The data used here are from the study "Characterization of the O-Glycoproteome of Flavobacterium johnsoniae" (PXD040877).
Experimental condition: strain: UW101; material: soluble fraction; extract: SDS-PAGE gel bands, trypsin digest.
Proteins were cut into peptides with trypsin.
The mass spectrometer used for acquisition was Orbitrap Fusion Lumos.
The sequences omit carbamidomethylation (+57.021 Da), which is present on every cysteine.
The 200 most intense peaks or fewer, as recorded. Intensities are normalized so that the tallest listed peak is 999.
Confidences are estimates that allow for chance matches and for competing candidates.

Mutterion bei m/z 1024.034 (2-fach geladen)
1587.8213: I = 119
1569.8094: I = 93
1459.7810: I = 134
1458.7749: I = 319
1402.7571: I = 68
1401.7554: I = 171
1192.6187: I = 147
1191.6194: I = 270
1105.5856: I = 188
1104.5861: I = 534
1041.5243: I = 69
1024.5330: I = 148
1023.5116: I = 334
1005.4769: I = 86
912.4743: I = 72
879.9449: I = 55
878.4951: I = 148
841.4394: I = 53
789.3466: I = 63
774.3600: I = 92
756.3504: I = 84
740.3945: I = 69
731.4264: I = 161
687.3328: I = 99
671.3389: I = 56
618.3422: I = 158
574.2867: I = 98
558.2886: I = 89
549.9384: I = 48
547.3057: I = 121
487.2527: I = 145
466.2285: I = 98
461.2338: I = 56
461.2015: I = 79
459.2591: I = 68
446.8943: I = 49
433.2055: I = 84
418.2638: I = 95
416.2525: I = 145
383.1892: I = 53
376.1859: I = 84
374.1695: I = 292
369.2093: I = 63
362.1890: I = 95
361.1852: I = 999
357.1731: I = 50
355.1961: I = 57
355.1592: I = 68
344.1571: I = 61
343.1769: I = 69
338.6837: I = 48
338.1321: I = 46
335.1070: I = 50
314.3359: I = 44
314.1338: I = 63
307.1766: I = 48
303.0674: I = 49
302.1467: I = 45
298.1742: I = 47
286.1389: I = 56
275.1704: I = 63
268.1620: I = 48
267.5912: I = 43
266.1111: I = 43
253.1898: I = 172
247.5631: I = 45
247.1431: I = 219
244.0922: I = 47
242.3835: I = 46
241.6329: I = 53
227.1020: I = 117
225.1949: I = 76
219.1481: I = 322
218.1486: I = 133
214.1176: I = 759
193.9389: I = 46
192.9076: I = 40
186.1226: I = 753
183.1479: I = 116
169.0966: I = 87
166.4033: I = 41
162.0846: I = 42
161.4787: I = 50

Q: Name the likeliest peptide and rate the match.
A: NVFVEGPISPEFIAESIAK
Conf.: very high

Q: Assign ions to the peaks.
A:
mz,ion
186.12,a2+
214.12,b2+
218.15,y2+
219.15,int VF-CO
227.10,int PE
247.14,int VF
268.16,int GPI
286.14,int VEG
298.17,int PIS
314.13,int SPE
343.18,b3-H2O+
344.16,b3-NH3+
355.20,int GPIS
361.19,b3+
362.19,b3+ isotope
374.17,int PEF
376.19,int FVE
383.19,int VEGP
418.26,y4+
433.21,int FVEG
461.20,int SPEF
461.23,int EFIA
487.25,int PEFI
547.31,y5+
558.29,int PEFIA
618.34,y6+
671.34,int PISPEF
687.33,int PEFIAE
731.43,y7+
878.50,y8+
1104.59,y10+
1105.59,y10+ isotope
1191.62,y11+
1192.62,y11+ isotope
1401.76,y13+
1402.76,y13+ isotope
1458.77,y14+
1459.78,y14+ isotope
1569.81,y15-H2O+
1587.82,y15+

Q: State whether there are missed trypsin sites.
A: Missed sites: 0.